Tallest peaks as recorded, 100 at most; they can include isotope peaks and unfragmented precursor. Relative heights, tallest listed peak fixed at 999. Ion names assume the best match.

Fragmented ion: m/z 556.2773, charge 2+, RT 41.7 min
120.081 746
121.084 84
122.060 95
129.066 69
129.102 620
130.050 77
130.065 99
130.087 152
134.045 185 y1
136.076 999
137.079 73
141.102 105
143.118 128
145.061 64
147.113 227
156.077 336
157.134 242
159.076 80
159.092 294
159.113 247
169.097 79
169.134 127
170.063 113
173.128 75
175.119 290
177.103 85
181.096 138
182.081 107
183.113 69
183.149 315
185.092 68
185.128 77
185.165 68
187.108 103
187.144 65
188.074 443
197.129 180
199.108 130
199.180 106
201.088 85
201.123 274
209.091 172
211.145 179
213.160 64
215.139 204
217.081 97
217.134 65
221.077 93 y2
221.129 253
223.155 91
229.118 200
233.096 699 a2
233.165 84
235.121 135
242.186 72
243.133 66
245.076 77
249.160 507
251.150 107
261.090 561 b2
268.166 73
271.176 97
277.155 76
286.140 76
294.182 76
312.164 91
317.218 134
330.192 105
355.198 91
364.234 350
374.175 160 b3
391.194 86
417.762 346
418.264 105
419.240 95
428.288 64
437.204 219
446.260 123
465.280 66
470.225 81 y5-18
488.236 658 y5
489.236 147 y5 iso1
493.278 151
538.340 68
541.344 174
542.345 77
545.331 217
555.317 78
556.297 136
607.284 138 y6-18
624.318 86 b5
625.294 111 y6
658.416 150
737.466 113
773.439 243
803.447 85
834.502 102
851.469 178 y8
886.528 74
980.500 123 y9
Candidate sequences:
- MELLHPLGSD	0.99
Modifications: none; Molecular formula: C48H78N12O16S; Calculated mass: 1110.5379 Da; Mass error: +1.9 ppm; Cleavages seen: 7 of 9; Species: Mus musculus; Precursor neutral mass: 1110.540 Da; Termini: one end was not made by the enzyme; Residues whose order the peaks leave open: P6-G8

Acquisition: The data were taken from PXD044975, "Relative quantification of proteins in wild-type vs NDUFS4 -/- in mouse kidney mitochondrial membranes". The sample derives from Mus musculus. Sample conditions: material: kidney mitochondrial membranes; genotype: Ndufs4 knockout (-/-); health: Leigh syndrome model; time: age 4-5 weeks. Enzymatic digestion was performed using trypsin. Precursors were fragmented using HCD; instrument: Q Exactive HF.